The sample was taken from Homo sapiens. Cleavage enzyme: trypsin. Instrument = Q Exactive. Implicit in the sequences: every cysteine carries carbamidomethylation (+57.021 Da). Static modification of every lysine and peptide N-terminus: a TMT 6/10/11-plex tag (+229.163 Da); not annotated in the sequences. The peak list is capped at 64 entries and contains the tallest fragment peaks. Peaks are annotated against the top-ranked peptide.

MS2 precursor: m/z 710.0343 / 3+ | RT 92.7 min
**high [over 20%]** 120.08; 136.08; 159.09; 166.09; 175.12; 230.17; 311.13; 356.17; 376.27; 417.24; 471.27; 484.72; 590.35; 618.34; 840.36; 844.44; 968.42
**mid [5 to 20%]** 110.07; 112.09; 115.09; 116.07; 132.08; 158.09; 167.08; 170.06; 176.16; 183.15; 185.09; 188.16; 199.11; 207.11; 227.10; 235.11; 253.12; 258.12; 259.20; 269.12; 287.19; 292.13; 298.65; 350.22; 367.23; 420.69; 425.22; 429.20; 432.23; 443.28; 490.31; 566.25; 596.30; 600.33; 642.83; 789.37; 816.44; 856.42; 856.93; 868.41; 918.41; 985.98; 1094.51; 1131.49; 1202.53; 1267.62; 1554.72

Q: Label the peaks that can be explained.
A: 175.12 = y1 +R, 417.24 = y3 +LE, 789.37 = y6 +EQD, 918.41 = y7 +E, 642.83 = y10²⁺ +PLR, 287.19 = b1 +G, 471.27 = b3 +PS, 618.34 = b4 +F, 844.44 = b6 +PE, 856.42 = b13²⁺, 158.09 = y1-NH3, 258.12 = y4-NH3²⁺, 1267.62 = y10-NH3, 600.33 = b4-H2O, 259.20 = a1, 443.28 = a3, 590.35 = a4, 816.44 = a6, 112.09 = Imm-R-NH3, 120.08 = Imm-F, 230.17 = whole tag, 856.93 = b13²⁺ iso1

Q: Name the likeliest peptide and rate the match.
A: GPSFPEPLREEQDLER (almost certain, 99%)